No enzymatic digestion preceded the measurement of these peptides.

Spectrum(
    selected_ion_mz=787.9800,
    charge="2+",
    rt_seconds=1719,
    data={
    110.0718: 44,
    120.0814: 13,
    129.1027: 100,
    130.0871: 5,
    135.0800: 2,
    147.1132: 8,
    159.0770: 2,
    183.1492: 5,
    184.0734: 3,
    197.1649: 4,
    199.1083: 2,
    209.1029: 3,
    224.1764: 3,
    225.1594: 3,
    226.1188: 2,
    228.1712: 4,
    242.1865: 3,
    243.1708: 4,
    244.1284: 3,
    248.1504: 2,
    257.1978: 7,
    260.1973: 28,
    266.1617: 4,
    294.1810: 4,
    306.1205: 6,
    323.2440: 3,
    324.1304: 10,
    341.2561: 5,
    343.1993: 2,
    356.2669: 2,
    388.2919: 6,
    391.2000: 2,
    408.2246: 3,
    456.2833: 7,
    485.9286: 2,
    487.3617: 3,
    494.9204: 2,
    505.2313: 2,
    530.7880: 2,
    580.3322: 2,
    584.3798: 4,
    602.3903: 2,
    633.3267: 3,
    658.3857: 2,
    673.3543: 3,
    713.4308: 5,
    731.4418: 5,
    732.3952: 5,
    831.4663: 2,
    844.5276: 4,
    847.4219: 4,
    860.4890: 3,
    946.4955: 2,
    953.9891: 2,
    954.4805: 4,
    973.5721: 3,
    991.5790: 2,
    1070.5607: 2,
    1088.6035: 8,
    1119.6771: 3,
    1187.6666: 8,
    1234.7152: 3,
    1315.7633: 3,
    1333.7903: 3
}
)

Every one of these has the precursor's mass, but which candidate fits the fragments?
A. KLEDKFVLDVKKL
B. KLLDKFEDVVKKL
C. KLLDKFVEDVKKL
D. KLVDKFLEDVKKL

KLVDKFLEDVKKL, candidate D. Matched b and y ions by option: 12 for A, 9 for B, 13 for C and 19 for D.

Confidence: 0.99
Fragment assignments: Imm-F 120.0814 | b2-H2O+ 224.1764 | b2-NH3+ 225.1594 | b2+ 242.1865 | y2-NH3+ 243.1708 | y2+ 260.1973 | b3-H2O+ 323.2440 | b3+ 341.2561 | internal-VDK 343.1993 | internal-VKK 356.2669 | y3+ 388.2919 | internal-DKF 391.2000 | b4+ 456.2833 | y4+ 487.3617 | internal-FLED 505.2313 | b5+ 584.3798 | y5+ 602.3903 | b11++ 658.3857 | b6-H2O+ 713.4308 | b6+ 731.4418 | b7+ 844.5276 | b8+ 973.5721 | y8+ 991.5790 | b9+ 1088.6035 | y9+ 1119.6771 | b10+ 1187.6666 | y10+ 1234.7152 | b11+ 1315.7633 | y11+ 1333.7903